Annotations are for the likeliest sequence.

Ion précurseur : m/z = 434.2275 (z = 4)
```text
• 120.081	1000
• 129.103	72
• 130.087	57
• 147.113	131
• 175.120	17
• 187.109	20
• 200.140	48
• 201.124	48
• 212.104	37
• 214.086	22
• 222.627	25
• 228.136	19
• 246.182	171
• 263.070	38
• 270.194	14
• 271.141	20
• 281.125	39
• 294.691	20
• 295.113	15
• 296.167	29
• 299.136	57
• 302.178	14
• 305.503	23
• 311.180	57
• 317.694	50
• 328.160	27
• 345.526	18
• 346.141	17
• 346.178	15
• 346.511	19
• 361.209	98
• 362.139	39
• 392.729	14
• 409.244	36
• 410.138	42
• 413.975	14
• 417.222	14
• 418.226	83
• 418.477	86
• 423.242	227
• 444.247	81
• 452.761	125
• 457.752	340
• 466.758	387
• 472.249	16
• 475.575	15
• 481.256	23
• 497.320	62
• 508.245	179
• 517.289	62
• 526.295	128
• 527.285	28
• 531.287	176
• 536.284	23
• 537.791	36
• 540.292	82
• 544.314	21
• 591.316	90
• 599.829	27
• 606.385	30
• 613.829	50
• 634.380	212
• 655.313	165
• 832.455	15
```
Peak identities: [(147.113, "y1"), (246.182, "y2"), (361.209, "y3"), (270.194, "b2"), (497.320, "b4"), (634.380, "b5"), (317.694, "b5^2"), (423.242, "b7^2"), (466.758, "b8^2"), (129.103, "y1-H2O"), (130.087, "y1-NH3"), (457.752, "b8-H2O^2"), (606.385, "a5"), (200.140, "internal-VQ-CO"), (212.104, "internal-PN"), (228.136, "internal-VQ"), (281.125, "internal-PNS-H2O"), (299.136, "internal-PNS"), (120.081, "F immonium")]
Hits: {"RLVQHPNSYFMDVK": "weak, 55%", "RLVQHPNSFYMDVK": "weak, 40%"}
Observed mass: 1732.881 Da

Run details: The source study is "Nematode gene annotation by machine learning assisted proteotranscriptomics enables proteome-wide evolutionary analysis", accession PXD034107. The origin of the sample is Caenorhabditis elegans. The sample: fraction: gel slice 7. Digestion of the proteins employed trypsin. The instrument was Q Exactive, and the fragmentation method was HCD.